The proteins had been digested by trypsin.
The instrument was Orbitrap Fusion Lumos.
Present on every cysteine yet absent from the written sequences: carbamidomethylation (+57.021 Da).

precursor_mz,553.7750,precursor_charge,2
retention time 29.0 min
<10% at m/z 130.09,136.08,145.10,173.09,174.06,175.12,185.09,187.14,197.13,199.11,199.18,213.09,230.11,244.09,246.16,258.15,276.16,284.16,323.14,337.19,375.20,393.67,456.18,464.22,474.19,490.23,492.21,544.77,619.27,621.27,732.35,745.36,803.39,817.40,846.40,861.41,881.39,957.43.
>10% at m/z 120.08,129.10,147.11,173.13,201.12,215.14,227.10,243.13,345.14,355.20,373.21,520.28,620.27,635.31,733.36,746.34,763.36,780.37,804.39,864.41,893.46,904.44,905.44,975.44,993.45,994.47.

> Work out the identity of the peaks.
y1	147.11
y2	276.16
y3	373.21
y4	520.28
y5	635.31
y6	763.36
y7	864.41
y8	993.45
b2	243.13
y1-H2O	129.10
y1-NH3	130.09
y2-H2O	258.15
y3-H2O	355.20
y6-H2O	745.36
y6-NH3	746.34
y7-H2O	846.40
y8-H2O	975.44
a2	215.14
internal PE-CO	199.11
internal PE	227.10
internal TQ	230.11
internal QD	244.09
internal TQD	345.14
internal ETQD	474.19
internal TQDF	492.21
F immonium	120.08

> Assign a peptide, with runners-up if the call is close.
* IETQDFPEK (0.99)

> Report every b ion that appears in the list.
b2.